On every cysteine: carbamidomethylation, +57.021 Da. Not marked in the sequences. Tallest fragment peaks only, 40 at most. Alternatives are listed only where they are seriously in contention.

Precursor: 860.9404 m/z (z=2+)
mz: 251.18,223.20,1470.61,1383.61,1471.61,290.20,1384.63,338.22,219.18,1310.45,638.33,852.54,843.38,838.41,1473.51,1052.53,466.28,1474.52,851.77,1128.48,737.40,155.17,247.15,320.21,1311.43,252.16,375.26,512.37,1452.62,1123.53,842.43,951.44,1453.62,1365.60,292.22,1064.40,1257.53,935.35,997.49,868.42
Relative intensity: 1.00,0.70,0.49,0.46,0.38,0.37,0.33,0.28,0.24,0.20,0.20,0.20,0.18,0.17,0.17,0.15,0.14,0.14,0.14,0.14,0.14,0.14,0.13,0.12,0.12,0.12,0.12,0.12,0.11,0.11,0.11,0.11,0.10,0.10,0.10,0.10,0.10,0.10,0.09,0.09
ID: HLSPYATLTVGDSSHK[+8.0142] [99%]
Calculated monoisotopic mass: 1719.8671 Da
Share of listed intensity explained: 62%
Bond coverage: 11 of 15
Measured neutral mass: 1719.866 Da
Residues the ladder does not order: H1-L2, P4-Y5, G11-D12
Interpreted peaks: 155.17: y1 | 223.20: a2 | 251.18: b2 | 292.22: y2 | 320.21: b3-18 | 338.22: b3 | 466.28: y4 | 638.33: y6 | 737.40: y7 | 838.41: y8 | 851.77: parent-18(2+) | 951.44: y9 | 1052.53: y10 | 1123.53: y11 | 1383.61: y13 | 1384.63: y13 iso1 | 1470.61: y14 | 1471.61: y14 iso1

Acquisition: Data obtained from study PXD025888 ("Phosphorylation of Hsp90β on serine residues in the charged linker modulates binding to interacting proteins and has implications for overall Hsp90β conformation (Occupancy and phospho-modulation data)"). The sample was sourced from Homo sapiens. Spectra were acquired on Orbitrap Fusion. Fragment m/z values are accurate only to about 0.5.